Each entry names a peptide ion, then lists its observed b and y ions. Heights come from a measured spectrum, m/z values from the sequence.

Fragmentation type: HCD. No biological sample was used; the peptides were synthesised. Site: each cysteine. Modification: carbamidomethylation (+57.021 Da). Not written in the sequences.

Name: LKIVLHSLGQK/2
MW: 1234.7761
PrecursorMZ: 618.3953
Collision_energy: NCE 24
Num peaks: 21
147.113 11 y1
242.186 58 b2
275.171 2 y2
332.193 12 y3
355.270 29 b3
441.264 5 y8++
445.277 8 y4
454.339 21 b4
497.806 43 y9++
532.309 26 y5
545.343 9 b10++
561.853 33 y10++
567.423 20 b5
669.368 55 y6
704.482 19 b6
791.514 3 b7
881.520 65 y8
904.598 9 b8
961.619 3 b9
994.604 100 y9
1089.678 11 b10

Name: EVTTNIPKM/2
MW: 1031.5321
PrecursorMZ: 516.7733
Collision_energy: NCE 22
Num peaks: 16
150.058 9 y1
229.118 18 b2
278.153 10 y2
330.166 3 b3
352.194 3 y6++
375.206 100 y3
402.718 21 y7++
452.252 1 y8++
488.290 18 y4
545.257 2 b5
602.333 19 y5
658.341 10 b6
703.381 20 y6
755.393 1 b7
804.428 64 y7
903.497 1 y8

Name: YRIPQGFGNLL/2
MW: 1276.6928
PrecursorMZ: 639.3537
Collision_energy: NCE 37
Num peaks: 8
132.102 39 y1
245.186 51 y2
320.172 43 b2
433.256 21 b3
658.367 27 b5
715.389 37 b6
919.478 34 b8
1033.521 100 b9

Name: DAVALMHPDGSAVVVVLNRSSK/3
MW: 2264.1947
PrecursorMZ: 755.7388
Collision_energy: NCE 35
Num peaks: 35
147.113 41 y1
187.071 48 b2
234.145 7 y2
286.140 68 b3
321.177 4 y3
352.706 6 y6++
357.177 52 b4
402.240 19 y7++
451.775 18 y8++
470.261 26 b5
477.278 6 y4
501.309 14 y9++
550.843 4 y10++
583.269 10 b12++
591.321 43 y5
601.301 14 b6
632.803 8 b13++
658.388 4 y13++
682.337 5 b14++
704.405 86 y6
738.360 35 b7
764.428 34 y15++
803.473 100 y7
832.958 21 y16++
898.478 9 y17++
902.542 83 y8
955.020 6 y18++
990.538 12 y19++
1001.610 37 y9
1094.494 8 b11
1100.679 6 y10
1165.531 38 b12
1264.599 31 b13
1315.769 6 y13
1363.667 7 b14

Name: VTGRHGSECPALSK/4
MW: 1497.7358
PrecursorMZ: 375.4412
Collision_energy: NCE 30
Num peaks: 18
147.113 50 y1
174.118 2 y3++
201.123 22 b2
234.145 94 y2
258.163 23 y5++
275.472 2 b8+++
304.667 4 b6++
347.229 70 y3
348.183 15 b7++
412.704 58 b8++
414.246 4 b4
418.266 26 y4
492.719 100 b9++
515.319 20 y5
551.305 8 b5
608.326 8 b6
695.358 3 b7
824.401 24 b8

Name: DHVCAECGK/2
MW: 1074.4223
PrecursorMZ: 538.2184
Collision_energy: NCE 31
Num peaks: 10
147.113 17 y1
204.134 27 y2
253.093 100 b2
352.162 35 b3
364.165 12 y3
480.705 33 y8++
493.208 12 y4
712.272 9 b6
724.275 73 y6
823.344 62 y7

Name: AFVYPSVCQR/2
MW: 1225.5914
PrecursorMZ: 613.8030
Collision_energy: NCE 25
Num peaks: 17
175.119 1 y1
219.113 30 b2
303.178 1 y2
318.181 49 b3
373.684 23 y6++
455.216 22 y7++
463.208 2 y3
481.245 7 b4
504.750 2 y8++
562.277 1 y4
578.284 2 y9++
578.297 2 b5
649.309 4 y5
746.361 100 y6
764.398 1 b7
909.425 32 y7
1008.493 13 y8

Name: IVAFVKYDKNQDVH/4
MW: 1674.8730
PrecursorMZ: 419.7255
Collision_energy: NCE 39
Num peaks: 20
156.077 100 y1
213.160 7 b2
255.145 29 y2
284.197 2 b3
340.158 1 y8+++
370.172 7 y3
370.688 2 y6++
382.856 1 y9+++
428.201 2 y7++
498.231 3 y4
509.733 3 y8++
573.781 6 y9++
612.274 6 y5
623.315 1 y10++
696.849 1 y11++
732.367 1 y12++
740.369 5 y6
855.396 4 y7
1018.459 6 y8
1146.554 2 y9

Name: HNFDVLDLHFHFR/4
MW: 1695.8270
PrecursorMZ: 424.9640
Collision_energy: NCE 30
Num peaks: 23
175.119 14 y1
230.127 1 y3++
252.109 37 b2
257.606 2 b4++
303.661 3 y4++
322.187 17 y2
362.194 2 y8+++
363.682 1 b6++
372.190 67 y5++
399.178 27 b3
428.732 35 y6++
459.246 42 y3
477.738 5 b8++
486.246 59 y7++
514.204 100 b4
542.788 37 y8++
592.322 4 y9++
606.315 83 y4
613.273 38 b5
726.357 1 b6
743.374 24 y5
856.458 5 y6
971.485 4 y7